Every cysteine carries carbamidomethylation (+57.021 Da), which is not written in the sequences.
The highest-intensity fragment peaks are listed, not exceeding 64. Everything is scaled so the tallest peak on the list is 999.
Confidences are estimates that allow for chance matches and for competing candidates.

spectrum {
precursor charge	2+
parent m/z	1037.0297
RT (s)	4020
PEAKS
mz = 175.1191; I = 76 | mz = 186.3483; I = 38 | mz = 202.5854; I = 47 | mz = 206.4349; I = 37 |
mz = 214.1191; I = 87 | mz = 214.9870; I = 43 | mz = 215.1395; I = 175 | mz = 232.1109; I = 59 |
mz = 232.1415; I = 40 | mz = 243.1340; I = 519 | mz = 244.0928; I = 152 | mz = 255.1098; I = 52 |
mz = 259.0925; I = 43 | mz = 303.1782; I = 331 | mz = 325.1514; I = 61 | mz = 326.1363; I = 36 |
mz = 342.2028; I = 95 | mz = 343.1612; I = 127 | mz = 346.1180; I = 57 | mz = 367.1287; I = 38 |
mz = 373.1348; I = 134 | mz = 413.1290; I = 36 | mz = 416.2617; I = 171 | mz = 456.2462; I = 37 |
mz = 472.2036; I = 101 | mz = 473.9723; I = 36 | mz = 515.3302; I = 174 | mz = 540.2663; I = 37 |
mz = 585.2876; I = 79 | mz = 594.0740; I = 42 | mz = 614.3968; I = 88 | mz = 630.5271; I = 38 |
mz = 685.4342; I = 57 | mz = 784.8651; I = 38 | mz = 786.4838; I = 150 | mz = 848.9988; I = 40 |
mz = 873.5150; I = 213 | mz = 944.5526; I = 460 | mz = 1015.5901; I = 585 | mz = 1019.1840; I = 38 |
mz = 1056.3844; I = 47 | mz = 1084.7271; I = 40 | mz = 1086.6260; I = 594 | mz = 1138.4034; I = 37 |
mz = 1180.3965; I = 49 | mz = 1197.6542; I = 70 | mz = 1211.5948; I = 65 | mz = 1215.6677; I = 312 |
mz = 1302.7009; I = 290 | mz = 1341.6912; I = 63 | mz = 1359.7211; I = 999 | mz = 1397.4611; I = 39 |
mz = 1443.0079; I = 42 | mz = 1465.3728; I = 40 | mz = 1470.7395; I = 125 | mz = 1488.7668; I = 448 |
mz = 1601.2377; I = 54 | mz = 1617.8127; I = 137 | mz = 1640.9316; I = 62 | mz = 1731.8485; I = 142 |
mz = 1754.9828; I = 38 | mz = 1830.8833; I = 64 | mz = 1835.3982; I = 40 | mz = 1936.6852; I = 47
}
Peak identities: 175.1191 y1, 232.1415 y2, 303.1782 y3, 416.2617 y4, 515.3302 y5, 614.3968 y6, 685.4342 y7, 786.4838 y8, 873.5150 y9, 944.5526 y10, 1015.5901 y11, 1086.6260 y12, 1215.6677 y13, 1302.7009 y14, 1359.7211 y15, 1488.7668 y16, 1617.8127 y17, 1731.8485 y18, 243.1340 b2, 342.2028 b3, 456.2462 b4, 585.2876 b5, 1197.6542 y13-H2O, 215.1395 a2, 214.1191 int(VN), 244.0928 int(NE), 259.0925 int(EE), 325.1514 int(EVN-H2O), 343.1612 int(EVN), 373.1348 int(NEE), 472.2036 int(EVNE)
Proposed sequence: LEVNEEGSEAAASTAVVIAGR, 99%
Chemical formula: C86H145N25O34
Mass error: +3.0 ppm
Measured neutral mass: 2072.045 Da
Order taken from the database: L1-E2

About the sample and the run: The sample was sourced from Homo sapiens. Recorded for this sample: clinical group: histologically normal; time: adult; material: gallbladder; extract: basic reversed-phase peptide fractionation; method: basic reversed-phase fractionation, LTQ Orbitrap Elite; fraction: 02. How were the ions fragmented? By HCD.